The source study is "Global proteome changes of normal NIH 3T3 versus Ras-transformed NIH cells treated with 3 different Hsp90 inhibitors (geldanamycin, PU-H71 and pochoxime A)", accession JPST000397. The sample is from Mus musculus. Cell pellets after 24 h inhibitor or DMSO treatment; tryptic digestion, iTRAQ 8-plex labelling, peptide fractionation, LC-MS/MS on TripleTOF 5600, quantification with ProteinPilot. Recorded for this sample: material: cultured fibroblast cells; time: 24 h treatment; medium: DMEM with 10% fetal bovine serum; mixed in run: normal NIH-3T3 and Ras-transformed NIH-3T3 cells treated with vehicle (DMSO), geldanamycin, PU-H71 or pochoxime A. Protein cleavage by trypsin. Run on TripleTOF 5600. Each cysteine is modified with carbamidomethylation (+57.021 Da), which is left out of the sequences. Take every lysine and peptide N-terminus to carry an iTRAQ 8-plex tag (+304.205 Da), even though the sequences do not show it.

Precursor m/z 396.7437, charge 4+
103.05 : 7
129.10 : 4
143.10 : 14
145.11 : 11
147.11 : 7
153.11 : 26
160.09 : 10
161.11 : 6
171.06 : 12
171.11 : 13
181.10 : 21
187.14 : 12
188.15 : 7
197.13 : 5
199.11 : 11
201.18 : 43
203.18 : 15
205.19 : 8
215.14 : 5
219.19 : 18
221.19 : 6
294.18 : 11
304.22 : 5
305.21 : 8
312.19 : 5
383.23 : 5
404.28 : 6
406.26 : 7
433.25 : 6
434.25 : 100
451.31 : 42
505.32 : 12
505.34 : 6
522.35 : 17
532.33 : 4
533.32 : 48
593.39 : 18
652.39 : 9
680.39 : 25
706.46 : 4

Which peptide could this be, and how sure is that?
EVFPTLAAK [99%]

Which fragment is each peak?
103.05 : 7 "?"
129.10 : 4 "?"
143.10 : 14 "?"
145.11 : 11 "?"
147.11 : 7 "?"
153.11 : 26 "?"
160.09 : 10 "?"
161.11 : 6 "?"
171.06 : 12 "?"
171.11 : 13 "int PT-CO"
181.10 : 21 "int PT-H2O"
187.14 : 12 "int TL-CO"
188.15 : 7 "?"
197.13 : 5 "?"
199.11 : 11 "int PT"
201.18 : 43 "?"
203.18 : 15 "?"
205.19 : 8 "?"
215.14 : 5 "int TL"
219.19 : 18 "?"
221.19 : 6 "?"
294.18 : 11 "int PTL-H2O"
304.22 : 5 "?"
305.21 : 8 "tag ion"
312.19 : 5 "int PTL"
383.23 : 5 "int PTLA"
404.28 : 6 "?"
406.26 : 7 "a1"
433.25 : 6 "?"
434.25 : 100 "b1"
451.31 : 42 "y1"
505.32 : 12 "a2"
505.34 : 6 "?"
522.35 : 17 "y2"
532.33 : 4 "?"
533.32 : 48 "b2"
593.39 : 18 "y3"
652.39 : 9 "a3"
680.39 : 25 "b3"
706.46 : 4 "?"

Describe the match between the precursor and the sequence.
Since the calculated m/z is 396.7459, the error works out to -5.5 ppm.

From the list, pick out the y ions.
y1, y2 and y3.